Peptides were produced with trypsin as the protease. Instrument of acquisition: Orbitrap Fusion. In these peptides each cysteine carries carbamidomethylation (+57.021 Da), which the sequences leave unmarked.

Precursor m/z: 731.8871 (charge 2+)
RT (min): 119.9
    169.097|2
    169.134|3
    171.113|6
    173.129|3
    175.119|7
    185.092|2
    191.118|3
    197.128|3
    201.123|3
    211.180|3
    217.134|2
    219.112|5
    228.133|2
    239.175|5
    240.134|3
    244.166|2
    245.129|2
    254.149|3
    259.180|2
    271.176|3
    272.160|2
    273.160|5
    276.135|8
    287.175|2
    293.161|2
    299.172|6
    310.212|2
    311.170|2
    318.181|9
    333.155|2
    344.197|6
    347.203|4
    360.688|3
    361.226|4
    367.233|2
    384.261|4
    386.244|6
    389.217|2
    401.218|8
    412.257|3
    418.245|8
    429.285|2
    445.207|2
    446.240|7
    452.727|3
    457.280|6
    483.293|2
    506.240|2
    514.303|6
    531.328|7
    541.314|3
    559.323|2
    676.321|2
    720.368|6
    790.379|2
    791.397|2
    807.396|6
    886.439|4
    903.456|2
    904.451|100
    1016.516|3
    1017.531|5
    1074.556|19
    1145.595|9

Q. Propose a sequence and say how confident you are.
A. GLFAGLPSPFEATR [high]

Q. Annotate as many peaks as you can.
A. 171.113 (b2) | 175.119 (y1) | 185.092 (internal PS) | 191.118 (internal FA-CO) | 217.134 (internal PF-CO) | 219.112 (internal FA) | 245.129 (internal PF) | 276.135 (internal FAG) | 318.181 (b3) | 347.203 (y3) | 361.226 (a4) | 389.217 (b4) | 418.245 (a5) | 445.207 (internal PFEA) | 446.240 (b5) | 452.727 (y8++) | 531.328 (a6) | 541.314 (b6-H2O) | 559.323 (b6) | 720.368 (y6) | 790.379 (y7-NH3) | 807.396 (y7) | 886.439 (y8-H2O) | 904.451 (y8) | 1017.531 (y9) | 1074.556 (y10) | 1145.595 (y11)

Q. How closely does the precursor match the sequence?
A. The theoretical value, m/z 731.8881, yields a relative error of -1.3 ppm.